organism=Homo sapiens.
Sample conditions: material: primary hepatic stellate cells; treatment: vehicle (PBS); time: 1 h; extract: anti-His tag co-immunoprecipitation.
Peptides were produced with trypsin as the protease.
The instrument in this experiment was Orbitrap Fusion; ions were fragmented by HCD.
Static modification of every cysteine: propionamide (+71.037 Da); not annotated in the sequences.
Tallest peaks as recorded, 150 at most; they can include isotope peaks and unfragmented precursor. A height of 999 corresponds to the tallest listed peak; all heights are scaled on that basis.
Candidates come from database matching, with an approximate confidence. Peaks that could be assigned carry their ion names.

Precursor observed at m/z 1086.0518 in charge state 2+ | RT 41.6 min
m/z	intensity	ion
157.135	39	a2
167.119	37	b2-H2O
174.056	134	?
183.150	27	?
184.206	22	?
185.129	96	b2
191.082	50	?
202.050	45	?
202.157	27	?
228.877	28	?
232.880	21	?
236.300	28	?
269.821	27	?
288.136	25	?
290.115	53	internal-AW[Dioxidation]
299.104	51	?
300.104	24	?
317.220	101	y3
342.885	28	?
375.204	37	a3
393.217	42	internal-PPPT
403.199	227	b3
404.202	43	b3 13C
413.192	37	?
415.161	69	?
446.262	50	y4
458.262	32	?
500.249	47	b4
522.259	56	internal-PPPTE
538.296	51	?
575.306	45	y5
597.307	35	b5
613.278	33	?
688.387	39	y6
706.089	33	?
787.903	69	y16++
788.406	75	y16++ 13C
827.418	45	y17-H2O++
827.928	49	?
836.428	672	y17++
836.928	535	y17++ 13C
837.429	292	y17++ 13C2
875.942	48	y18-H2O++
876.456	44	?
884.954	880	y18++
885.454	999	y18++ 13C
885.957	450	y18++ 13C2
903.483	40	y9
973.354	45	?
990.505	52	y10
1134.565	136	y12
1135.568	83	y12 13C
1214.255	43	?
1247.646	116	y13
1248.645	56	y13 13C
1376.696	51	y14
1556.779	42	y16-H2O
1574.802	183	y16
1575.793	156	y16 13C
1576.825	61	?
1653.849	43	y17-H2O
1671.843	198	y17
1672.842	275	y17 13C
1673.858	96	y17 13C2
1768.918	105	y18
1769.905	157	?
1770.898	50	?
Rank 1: IAW[Dioxidation]PPPTELGSSGSALEEGIK
Estimated probability: 90%
PTMs: dioxidation on W3
Elemental formula: C96H151N23O34
Backbone bonds with an ion: 13 of 20
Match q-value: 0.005
Order not fixed by the main ion series: I1-A2, P6-T7, G10-S11, G13-A15, G19-K21